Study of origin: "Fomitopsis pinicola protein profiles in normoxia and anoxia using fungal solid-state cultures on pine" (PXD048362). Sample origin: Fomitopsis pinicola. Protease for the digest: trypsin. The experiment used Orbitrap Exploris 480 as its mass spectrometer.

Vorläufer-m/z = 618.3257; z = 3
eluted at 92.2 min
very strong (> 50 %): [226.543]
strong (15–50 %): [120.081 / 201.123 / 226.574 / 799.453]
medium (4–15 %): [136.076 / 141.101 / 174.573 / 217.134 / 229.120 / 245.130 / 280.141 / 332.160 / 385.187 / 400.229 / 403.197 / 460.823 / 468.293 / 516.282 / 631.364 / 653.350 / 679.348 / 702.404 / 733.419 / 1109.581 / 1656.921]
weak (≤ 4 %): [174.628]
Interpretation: DIPFSAIYFPAYAHLK
ID confidence: high, 90%
Also possible: n/a
Mods: none
Precursor error: -0.4 ppm
Bond coverage: 6 of 15
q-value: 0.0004
Residues whose order the peaks leave open: D1-I2, P3-I7, Y8-F9, A13-K16
Interpreted peaks:
468.29 → y4
631.36 → y5
702.40 → y6
799.45 → y7
400.23 → y7^2+
1109.58 → y9
229.12 → b2
201.12 → a2
217.13 → internal PF-28
245.13 → internal PF
332.16 → internal PFS
516.28 → internal PFSAI
653.35 → internal PAYAHL
679.35 → internal PFSAIY
120.08 → Imm-F
136.08 → Imm-Y